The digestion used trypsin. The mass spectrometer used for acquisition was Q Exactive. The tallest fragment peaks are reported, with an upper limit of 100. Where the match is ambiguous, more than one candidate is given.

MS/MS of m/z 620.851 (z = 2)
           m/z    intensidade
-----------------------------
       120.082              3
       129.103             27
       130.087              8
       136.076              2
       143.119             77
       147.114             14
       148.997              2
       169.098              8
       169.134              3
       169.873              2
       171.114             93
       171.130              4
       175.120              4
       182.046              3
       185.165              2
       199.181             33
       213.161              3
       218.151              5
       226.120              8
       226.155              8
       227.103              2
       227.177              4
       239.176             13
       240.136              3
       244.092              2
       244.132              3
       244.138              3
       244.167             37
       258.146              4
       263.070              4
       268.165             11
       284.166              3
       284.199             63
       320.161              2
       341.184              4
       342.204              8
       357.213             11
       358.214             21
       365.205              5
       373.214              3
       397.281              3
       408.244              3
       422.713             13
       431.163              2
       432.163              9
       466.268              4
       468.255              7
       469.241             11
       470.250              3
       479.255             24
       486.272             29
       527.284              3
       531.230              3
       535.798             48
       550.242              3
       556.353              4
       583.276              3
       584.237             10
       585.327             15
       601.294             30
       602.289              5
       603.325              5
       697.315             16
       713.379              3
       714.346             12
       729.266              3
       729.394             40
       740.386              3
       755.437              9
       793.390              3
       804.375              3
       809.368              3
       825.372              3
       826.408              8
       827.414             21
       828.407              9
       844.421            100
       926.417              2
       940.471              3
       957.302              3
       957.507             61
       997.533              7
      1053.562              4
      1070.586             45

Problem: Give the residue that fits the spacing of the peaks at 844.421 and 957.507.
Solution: It works out to 113.086, which fits leucine or isoleucine (L/I) (residue mass 113.084).

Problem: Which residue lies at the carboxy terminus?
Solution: Lysine, K.

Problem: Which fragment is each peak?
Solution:
129.103	y1-H2O
130.087	y1-NH3
143.119	a2
147.114	y1
171.114	b2
185.165	int(VL-CO)
199.181	int(LI-CO)
213.161	int(VL)
226.155	y2-H2O
227.177	int(LI)
244.092	int(DQ)
244.132	int(DK)
244.167	y2
284.199	b3
341.184	y3-NH3
342.204	int(LID)
357.213	int(IDK)
358.214	y3
365.205	y6 2+
397.281	b4
422.713	y7 2+
469.241	y4-NH3
470.250	y8-H2O 2+
479.255	y8 2+
486.272	y4
527.284	y9-NH3 2+
535.798	y9 2+
583.276	y5-H2O
585.327	y10 2+
601.294	y5
729.394	y6
755.437	b7
826.408	y7-H2O
844.421	y7
940.471	y8-NH3
957.507	y8
997.533	b9
1053.562	y9-NH3
1070.586	y9

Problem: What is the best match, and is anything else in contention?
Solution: AVLIDKDQNPK
How sure: 99%
Lower-ranked matches: none in contention

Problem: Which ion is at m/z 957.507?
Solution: For m/z 957.507, the assignment is y8: the last 8 residues (IDKDQNPK), charge 1+.